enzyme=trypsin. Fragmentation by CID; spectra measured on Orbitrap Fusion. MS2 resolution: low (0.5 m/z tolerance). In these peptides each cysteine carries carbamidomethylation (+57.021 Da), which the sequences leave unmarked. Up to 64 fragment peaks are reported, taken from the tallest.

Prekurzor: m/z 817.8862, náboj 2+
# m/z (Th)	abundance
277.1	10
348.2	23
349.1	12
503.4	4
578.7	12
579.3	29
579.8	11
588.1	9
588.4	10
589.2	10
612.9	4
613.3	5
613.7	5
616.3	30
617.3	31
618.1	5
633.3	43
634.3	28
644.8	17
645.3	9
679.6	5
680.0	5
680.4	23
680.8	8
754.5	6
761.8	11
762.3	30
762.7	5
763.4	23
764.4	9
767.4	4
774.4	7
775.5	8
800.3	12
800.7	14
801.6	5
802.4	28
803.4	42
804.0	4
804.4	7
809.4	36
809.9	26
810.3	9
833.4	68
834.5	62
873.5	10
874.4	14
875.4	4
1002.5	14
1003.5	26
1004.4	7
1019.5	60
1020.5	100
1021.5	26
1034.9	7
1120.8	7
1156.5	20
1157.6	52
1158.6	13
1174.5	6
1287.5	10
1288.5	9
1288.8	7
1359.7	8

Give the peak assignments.
633.3 -> y(6), 762.3 -> y(7) +E, 833.4 -> y(8) +A, 1019.5 -> y(9) +W, 1156.5 -> y(10) +H, 1287.5 -> y(11) +M, 680.0 -> y(12)++ +A, 277.1 -> b(2) +IY, 348.2 -> b(3) +A, 616.3 -> b(5) +MH, 802.4 -> b(6) +W, 873.5 -> b(7) +A, 1002.5 -> b(8) +E, 774.4 -> a(6), 1288.5 -> y(11) iso1

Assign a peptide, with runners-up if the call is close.
IYAMHWAEGNLSSR, probability 0.99

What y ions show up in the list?
y6, y7, y8, y9, y10, y11 and y12.

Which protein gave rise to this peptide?
Guanine nucleotide-binding protein subunit beta (AB1Y20_002127, A0AB34J882), residues 51 to 64.